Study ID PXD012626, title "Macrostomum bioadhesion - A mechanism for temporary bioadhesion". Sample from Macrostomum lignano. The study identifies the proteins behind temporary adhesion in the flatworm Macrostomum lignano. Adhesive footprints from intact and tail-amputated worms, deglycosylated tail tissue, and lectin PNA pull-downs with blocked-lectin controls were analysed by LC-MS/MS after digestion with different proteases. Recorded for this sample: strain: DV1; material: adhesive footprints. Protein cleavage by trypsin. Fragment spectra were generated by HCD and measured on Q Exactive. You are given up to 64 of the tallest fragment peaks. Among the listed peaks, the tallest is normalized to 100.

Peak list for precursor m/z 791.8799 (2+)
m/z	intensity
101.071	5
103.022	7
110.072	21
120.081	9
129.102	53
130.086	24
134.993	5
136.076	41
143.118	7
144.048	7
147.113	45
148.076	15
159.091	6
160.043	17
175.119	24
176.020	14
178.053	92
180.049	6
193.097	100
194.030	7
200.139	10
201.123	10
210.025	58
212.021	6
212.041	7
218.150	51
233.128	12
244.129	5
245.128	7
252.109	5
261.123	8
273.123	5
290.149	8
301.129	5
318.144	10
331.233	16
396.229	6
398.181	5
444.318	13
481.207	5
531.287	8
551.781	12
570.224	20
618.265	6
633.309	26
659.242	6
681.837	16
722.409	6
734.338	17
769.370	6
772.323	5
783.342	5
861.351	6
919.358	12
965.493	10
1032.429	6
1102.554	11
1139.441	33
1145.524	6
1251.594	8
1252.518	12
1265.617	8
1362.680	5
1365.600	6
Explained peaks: H immonium at 110.072, y1-H2O at 129.102, y1-NH3 at 130.086, Y immonium at 136.076, y1 at 147.113, a1 at 193.097, y2-H2O at 200.139, y2-NH3 at 201.123, y2 at 218.150, int(PY-CO) at 233.128, int(HN) at 252.109, int(PY) at 261.123, a2 at 290.149, int(YH) at 301.129, b2 at 318.144, y3 at 331.233, int(PYH) at 398.181, y4 at 444.318, b3 at 481.207, y9++ at 551.781, b8++ at 570.224, b4 at 618.265, y10++ at 633.309, y11++ at 681.837, y6 at 722.409, b6 at 861.351, y8 at 965.493, y9 at 1102.554, b8 at 1139.441, b9 at 1252.518, y10 at 1265.617, b10 at 1365.600
Proposed peptides:
  [Carbamidomethyl]-YPYHNEYDILAK: 85%
Formula: C74H103N17O22
Precursor error: -0.7 ppm
Bonds covered: 9 of 11